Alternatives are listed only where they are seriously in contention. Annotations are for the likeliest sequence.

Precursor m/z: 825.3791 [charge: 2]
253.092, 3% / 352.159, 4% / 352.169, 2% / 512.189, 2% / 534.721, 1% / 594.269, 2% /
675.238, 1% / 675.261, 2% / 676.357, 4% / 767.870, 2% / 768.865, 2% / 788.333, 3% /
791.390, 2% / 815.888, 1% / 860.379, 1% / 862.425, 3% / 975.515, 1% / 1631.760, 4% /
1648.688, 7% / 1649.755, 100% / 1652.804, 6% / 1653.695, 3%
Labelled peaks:
- 676.357: y6
- 791.390: y7
- 862.425: y8
- 975.515: y9
- 767.870: y13++
- 253.092: b2
- 352.159: b3
- 512.189: b4
- 675.261: b5
- 788.333: b6
- 1649.755: precursor
Likeliest peptide: DHVC[Carbamidomethyl]YIADTTGELR (0.99)
Mods: carbamidomethylation on C4 | Molecular formula: C69H108N20O25S | Calculated mass: 1648.7515 Da | Precursor mass error: -4.8 ppm | Matched intensity: 81% | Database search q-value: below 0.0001 | From protein: 3-deoxy-D-manno-octulosonic acid transferase (Amuc_0474, B2UNU2) | Taxon: Akkermansia muciniphila | Order not shown by the fragments: T9-R14

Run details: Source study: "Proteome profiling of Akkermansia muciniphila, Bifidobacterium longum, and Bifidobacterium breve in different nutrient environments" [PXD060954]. Biological source: Akkermansia muciniphila ATCC BAA-835. Sample conditions: strain: ATCC BAA-835; treatment: monoculture; medium: BHI base medium; material: cell pellet; time: 24 h. The proteins had been digested by trypsin. Acquired on timsTOF Pro.